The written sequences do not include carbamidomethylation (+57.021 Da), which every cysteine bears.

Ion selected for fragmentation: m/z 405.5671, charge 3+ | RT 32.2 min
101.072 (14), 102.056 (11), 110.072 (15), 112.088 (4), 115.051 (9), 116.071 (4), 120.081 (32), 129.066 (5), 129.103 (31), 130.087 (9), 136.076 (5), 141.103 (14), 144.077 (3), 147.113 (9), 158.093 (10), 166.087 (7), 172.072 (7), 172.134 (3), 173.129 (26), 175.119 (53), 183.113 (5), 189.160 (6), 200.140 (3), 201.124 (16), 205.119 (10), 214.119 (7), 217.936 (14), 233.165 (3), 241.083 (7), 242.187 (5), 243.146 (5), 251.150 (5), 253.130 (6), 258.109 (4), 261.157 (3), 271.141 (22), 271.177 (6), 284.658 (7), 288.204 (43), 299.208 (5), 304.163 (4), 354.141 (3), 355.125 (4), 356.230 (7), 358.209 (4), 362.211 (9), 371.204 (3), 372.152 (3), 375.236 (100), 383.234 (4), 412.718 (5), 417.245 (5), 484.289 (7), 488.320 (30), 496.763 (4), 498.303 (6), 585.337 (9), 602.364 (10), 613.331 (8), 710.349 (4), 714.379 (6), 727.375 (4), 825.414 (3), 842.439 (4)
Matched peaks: y1 +R (175.119), y2 +L (288.204), y3 +S (375.236), y4 +L (488.320), y5 +N (602.364), b2 +LK[GG] (356.230), b3 +Q (484.289), b4 +E (613.331), b5 +N (727.375), y1-NH3 (158.093), y2-NH3 (271.177), y3-NH3 (358.209), y5-NH3 (585.337), y6-NH3 (714.379), y7-NH3 (842.439), b5-NH3 (710.349), int LS-CO (173.129), int LS-H2O (183.113), int LS (201.124), int QE (258.109), int QEN-H2O (354.141), int K[GG]Q (371.204), int QEN (372.152), Imm-Q (101.072), Imm-E (102.056), Imm-R-NH3 (112.088)
Ranked matches:
1. LK[GG]QENLSLR	very strong, 99%
Molecular formula: C51H91N17O17 | Mass error: +1.3 ppm | Share of listed intensity explained: 56% | Protein match: Sterol regulatory element-binding protein 1 (SREBF1, P36956) | Residues: 380-388 | Organism: Homo sapiens

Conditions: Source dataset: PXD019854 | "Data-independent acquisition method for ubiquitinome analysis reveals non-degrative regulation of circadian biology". Material from Homo sapiens was analysed. Recorded for this sample: strain: U2OS; material: cells; treatment: MG132 (proteasome inhibitor); dose: 10 µM; time: 4 h; medium: DMEM with 10% fetal bovine serum; extract: diGly (K-ε-GG) antibody enrichment; fraction: pool P1. The digestion used trypsin. Fragment spectra were generated by HCD and measured on Q Exactive.